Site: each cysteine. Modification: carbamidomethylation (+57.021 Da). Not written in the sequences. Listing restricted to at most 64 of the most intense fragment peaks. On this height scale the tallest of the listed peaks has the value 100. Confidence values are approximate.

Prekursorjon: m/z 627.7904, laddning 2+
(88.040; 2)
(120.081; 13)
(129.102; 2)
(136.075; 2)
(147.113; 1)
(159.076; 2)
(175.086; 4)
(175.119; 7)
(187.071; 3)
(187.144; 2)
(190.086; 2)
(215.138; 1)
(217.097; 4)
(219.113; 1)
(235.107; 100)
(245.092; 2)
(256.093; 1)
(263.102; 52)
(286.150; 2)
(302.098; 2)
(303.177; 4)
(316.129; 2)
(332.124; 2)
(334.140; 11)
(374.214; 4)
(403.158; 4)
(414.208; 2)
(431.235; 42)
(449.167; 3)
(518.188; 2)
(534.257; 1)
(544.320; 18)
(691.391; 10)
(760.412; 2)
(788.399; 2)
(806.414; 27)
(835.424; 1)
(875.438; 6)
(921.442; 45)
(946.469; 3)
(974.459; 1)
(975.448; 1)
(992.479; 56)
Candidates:
* DFADS(fo)FLGAQR [strong]
Modifications: formylation on S5; Molecular formula: C55H79N15O19; Theoretical neutral mass: 1253.5677 Da; Error: -1.1 ppm; Bond coverage: 9 of 10; Precursor neutral mass: 1253.566 Da
Marked peaks: a1 88.04; F immonium 120.08; int. AD-CO 159.08; y1 175.12; int. AD 187.07; int. FA 219.11; a2 235.11; b2-H2O 245.09; b2 263.10; y2-NH3 286.15; int. ADS(fo) 302.10; y2 303.18; b3-H2O 316.13; b3 334.14; y3 374.21; y4-NH3 414.21; y4 431.24; b4 449.17; y5 544.32; y6 691.39; y7-H2O 788.40; y7 806.41; y8 921.44; y9-NH3 975.45; y9 992.48

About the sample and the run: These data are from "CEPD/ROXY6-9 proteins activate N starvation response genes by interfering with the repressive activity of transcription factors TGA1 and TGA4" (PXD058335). Material from Arabidopsis thaliana was analysed. Recorded for this sample: strain: Col-0; material: root; treatment: biotin 150 µM, 1 h; extract: streptavidin pull-down of biotinylated proteins. Protease for the digest: trypsin. Acquisition was done on Q Exactive HF. Fragment peaks have been charge-reduced to 1+ wherever their charge could be determined.